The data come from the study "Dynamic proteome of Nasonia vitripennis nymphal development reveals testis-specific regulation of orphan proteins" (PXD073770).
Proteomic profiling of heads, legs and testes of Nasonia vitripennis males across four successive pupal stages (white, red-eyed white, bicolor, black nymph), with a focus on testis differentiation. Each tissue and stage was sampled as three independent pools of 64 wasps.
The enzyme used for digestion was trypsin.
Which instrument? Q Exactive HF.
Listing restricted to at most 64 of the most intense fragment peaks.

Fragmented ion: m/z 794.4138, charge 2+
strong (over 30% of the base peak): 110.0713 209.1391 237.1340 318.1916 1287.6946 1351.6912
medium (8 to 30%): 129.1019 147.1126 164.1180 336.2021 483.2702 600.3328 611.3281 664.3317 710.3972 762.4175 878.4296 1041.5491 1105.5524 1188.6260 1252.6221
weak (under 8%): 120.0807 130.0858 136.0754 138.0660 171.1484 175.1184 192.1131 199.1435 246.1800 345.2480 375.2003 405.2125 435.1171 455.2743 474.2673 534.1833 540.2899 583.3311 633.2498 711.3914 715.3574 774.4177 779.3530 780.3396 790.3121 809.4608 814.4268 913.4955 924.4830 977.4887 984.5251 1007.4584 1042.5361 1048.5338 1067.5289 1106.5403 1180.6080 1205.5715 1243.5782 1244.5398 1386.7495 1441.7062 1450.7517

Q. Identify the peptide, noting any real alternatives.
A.
1) HVVFGAVVDGM(ox)DVVK [0.99]

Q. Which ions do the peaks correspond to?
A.
imm H	110.07
imm F	120.08
y1-18	129.10
y1-17	130.09
y1	147.11
int(VV-28)	171.15
int(VV)	199.14
a2	209.14
b2	237.13
y2	246.18
b3-18	318.19
b3	336.20
y3	345.25
int(VFGA)	375.20
int(DGM(ox)D)	435.12
a4	455.27
b4	483.27
b5	540.29
a6	583.33
y6-64	600.33
b6	611.33
y6	664.33
b7	710.40
y7-64	715.36
precursor-64(2+)	762.42
y7	779.35
b8	809.46
y8-64	814.43
y8	878.43
y9-64	913.50
b9	924.48
y9	977.49
y11-64	1041.55
y10	1048.53
y11	1105.55
y12-64	1188.63
b12	1243.58
y12	1252.62
y13-64	1287.69
y13	1351.69
y14-64	1386.75
b14	1441.71
y14	1450.75

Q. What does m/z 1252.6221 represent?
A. At m/z 1252.6221: y12, corresponding to the last 12 residues (FGAVVDGMDVVK), charge 1+.

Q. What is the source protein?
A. Peptidyl-prolyl cis-trans isomerase (100114083, K7IM71), residues 126 to 140.

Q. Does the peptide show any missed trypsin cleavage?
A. None were missed.

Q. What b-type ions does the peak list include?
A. b2, b3, b4, b5, b6, b7, b8, b9, b12 and b14.